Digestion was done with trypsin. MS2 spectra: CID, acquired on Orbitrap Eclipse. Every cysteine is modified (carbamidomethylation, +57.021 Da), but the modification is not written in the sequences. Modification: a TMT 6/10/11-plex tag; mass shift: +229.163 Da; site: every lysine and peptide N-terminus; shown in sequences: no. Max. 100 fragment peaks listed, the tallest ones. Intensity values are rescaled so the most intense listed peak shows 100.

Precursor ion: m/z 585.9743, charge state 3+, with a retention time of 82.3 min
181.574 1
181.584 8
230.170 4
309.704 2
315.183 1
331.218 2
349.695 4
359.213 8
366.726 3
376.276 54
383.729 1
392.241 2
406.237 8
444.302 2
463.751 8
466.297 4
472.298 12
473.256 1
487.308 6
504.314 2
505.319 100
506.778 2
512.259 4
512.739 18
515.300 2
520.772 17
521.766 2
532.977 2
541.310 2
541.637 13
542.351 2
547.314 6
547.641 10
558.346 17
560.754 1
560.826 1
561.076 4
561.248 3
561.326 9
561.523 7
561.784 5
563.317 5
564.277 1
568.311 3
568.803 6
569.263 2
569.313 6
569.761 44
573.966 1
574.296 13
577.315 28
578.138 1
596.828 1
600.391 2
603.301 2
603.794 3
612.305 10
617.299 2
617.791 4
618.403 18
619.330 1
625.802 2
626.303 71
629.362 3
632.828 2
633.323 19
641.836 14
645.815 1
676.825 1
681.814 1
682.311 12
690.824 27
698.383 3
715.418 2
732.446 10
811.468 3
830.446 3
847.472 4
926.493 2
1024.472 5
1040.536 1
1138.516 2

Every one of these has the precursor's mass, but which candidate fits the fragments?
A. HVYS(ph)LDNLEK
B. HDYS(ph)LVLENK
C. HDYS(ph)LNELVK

A. Count the b and y ions that match: 18 for A, 6 for B and 2 for C.

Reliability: very high, 99%
Peak labels: y1 376.28 | y2 505.32 | y3 618.40 | y3^2 309.70 | y4 732.45 | y4^2 366.73 | y5 847.47 | y7^2 564.28 | y8^2 645.82 | b2 466.30 | b3 629.36 | b3^2 315.18 | b6 1024.47 | b6^2 512.74 | b7 1138.52 | b7^2 569.76 | b8^2 626.30 | b9^2 690.82 | y2-H2O 487.31 | y3-H2O 600.39 | y4-NH3 715.42 | y5-NH3 830.45 | y8-H3PO4^2 596.83 | b4-H3PO4 698.38 | b4-H3PO4^2 349.70 | b5-H3PO4 811.47 | b5-H3PO4^2 406.24 | b6-H3PO4 926.49 | b6-H3PO4^2 463.75 | b7-H3PO4 1040.54 | b7-H3PO4^2 520.77 | b7-H2O^2 560.75 | b7-NH3^2 561.25 | b8-H3PO4^2 577.32 | b8-H2O^2 617.30 | b8-NH3^2 617.79 | b9-H3PO4^2 641.84 | b9-H2O^2 681.81 | b9-NH3^2 682.31 | tag ion 230.17